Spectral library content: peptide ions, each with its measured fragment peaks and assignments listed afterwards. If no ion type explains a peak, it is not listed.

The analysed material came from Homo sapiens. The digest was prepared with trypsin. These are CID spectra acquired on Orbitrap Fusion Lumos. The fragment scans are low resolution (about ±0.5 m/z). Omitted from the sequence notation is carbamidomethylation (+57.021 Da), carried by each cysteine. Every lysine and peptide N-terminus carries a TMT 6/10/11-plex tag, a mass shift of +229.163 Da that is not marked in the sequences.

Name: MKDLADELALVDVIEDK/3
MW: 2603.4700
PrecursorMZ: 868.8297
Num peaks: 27
376.29 17 y1
377.29 5 y1 iso1
417.42 13 b3++
491.32 14 y2
567.03 38 b6++
620.35 35 y3
621.41 15 y3 iso1
631.45 7 b7++
688.16 26 b8++
723.62 67 b9++
733.52 53 y4
734.38 11 y4 iso1
780.22 100 b10++
829.73 81 b11++
832.44 24 y5
887.25 97 b12++
936.83 92 b13++
947.54 54 y6
948.55 19 y6 iso1
993.27 43 b14++
1046.58 30 y7
1047.55 15 y7 iso1
1057.94 49 b15++
1114.98 18 b16++
1159.62 9 y8
1160.76 5 y8 iso1
1472.94 6 y11
Match confidence: 99%

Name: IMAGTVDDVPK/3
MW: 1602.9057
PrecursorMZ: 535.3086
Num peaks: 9
237.17 15 y2++
376.29 4 y1
473.32 100 y2
516.79 17 b8++
565.79 3 y9++
703.42 2 b5
1032.54 19 b8
1033.49 3 b8 iso1
1131.55 8 b9
Match confidence: 99%